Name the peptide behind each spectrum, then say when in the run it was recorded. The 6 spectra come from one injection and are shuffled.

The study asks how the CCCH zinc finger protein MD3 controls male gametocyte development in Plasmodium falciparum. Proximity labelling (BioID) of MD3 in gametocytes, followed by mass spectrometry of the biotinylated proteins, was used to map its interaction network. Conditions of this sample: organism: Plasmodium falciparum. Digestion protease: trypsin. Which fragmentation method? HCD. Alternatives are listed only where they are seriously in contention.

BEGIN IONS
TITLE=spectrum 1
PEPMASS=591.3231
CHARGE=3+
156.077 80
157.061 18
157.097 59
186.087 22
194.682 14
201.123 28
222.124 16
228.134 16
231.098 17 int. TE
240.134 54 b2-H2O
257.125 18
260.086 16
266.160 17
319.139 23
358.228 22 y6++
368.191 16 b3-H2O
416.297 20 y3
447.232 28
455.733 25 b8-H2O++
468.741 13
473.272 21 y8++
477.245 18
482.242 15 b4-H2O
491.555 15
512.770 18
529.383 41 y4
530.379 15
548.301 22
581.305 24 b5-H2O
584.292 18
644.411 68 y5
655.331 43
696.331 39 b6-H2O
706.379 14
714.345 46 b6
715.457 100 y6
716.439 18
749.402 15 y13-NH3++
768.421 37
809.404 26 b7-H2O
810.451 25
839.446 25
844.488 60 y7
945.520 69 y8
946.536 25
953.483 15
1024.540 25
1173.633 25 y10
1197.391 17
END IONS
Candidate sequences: {"EKQNVDITEADIIRK": "99%"}
Eluted at 25.4 min

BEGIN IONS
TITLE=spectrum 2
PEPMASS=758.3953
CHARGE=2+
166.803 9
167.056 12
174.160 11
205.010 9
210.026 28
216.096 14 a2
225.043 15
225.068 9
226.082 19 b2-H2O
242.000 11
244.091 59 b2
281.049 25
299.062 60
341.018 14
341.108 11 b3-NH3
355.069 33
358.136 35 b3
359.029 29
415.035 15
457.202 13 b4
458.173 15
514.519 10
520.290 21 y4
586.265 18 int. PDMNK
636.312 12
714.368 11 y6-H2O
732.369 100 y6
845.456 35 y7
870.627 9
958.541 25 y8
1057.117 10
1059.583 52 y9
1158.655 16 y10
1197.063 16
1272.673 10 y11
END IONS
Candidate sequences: {"NENVTLLPDMNKK": "99%"}
Eluted at 28.5 min

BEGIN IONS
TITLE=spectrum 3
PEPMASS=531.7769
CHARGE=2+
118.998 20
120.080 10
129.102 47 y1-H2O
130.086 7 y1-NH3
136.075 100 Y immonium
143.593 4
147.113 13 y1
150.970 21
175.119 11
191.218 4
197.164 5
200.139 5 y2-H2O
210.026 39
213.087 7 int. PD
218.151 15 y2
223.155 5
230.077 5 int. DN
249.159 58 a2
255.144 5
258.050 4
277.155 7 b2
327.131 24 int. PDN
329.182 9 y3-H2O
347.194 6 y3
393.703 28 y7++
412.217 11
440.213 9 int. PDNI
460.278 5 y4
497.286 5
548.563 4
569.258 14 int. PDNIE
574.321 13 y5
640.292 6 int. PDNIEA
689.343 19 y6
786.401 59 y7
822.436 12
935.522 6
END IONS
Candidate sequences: {"IYPDNIEAK": "99%"}
Eluted at 22.2 min

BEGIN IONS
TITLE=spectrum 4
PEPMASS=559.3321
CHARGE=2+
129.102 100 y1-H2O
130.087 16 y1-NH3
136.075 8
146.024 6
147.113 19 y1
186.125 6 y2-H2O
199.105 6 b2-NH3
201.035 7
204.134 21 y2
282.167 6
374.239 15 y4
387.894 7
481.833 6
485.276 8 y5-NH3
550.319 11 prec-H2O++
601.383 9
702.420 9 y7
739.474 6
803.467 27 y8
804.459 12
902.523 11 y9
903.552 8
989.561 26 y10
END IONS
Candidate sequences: {"KSVTTVQGLGK": "99%"}
Eluted at 18.3 min

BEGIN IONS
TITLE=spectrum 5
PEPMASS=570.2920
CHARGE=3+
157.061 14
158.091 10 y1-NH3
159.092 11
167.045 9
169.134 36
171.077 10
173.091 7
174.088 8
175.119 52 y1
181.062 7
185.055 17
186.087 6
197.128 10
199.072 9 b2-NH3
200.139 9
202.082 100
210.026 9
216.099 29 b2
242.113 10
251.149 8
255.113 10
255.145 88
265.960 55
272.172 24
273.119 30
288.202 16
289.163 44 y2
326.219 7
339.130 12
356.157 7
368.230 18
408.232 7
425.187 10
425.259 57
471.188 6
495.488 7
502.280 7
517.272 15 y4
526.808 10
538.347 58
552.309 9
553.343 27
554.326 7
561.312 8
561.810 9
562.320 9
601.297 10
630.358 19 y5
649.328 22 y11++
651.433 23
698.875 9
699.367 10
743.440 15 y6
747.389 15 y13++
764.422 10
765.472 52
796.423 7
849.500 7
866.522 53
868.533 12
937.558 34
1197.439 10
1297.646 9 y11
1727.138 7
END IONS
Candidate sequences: {"TNPVSSENHLILDNR": "99%"}
Looks chimeric with: SNATNLIHIR, 2+, precursor 569.82. Ions: b2 202.082, b3 273.119, y2 288.202, y3 425.259, y4 538.347, b6 601.297, y5 651.433, y6 765.472, y7 866.522, y8 937.558
Eluted at 25.7 min

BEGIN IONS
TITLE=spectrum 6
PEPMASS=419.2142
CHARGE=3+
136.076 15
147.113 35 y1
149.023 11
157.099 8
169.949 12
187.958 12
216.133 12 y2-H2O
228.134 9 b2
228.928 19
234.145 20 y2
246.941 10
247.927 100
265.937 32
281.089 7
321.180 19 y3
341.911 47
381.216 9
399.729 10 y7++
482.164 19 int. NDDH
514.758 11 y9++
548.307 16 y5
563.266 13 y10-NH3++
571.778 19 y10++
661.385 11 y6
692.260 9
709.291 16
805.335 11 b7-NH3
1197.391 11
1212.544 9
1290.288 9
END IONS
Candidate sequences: {"INDDHINISSK": "99%"}
Eluted at 19.3 min